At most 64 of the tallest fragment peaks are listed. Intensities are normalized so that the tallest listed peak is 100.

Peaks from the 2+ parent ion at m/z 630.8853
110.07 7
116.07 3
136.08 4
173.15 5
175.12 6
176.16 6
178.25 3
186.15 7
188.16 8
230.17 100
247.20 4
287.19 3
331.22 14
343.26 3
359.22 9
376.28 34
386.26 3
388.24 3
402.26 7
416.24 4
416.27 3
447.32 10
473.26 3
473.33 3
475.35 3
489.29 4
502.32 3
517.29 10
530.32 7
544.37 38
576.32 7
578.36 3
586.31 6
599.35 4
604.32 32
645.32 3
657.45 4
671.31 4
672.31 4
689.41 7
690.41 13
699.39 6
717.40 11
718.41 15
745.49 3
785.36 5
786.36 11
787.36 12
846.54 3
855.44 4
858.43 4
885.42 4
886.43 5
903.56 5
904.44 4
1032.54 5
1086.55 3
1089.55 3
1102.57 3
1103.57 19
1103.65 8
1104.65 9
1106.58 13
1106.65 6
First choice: (+229.16)-EGTSIPAK(+229.16)
ID confidence: secure, 99%
Alternatives: nothing close
Modifications: a TMT 6/10/11-plex tag on the N-terminus and a TMT 6/10/11-plex tag on K8 | Chemical formula: C50[13C]8H99N11[15N]2O17 | Calculated monoisotopic mass: 1259.7491 Da | Precursor mass error: +5.5 ppm | Cleavages seen: 7 of 7 | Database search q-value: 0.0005 | Protein match: Stage 0 sporulation protein A homolog (Dhaf_1561, B8FP86) | Location: 84-91 | Measured neutral mass: 1259.756 Da
Peak assignments:
230.17 → tag ion
331.22 → a1
359.22 → b1
376.28 → y1
388.24 → a2
416.24 → b2
447.32 → y2
489.29 → a3
517.29 → b3
544.37 → y3
576.32 → a4
586.31 → b4-H2O
604.32 → b4
657.45 → y4
689.41 → a5
699.39 → b5-H2O
717.40 → b5

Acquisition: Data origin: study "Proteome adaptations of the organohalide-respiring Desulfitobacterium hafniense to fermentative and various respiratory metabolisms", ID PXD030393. The sample was taken from Desulfitobacterium hafniense DCB-2. Sample details: strain: DCB-2; material: cells; extract: OFF-Gel peptide fraction; fraction: 07. The peptides result from digestion with trypsin. The measurements used Orbitrap Fusion Lumos as the mass spectrometer and HCD for fragmentation.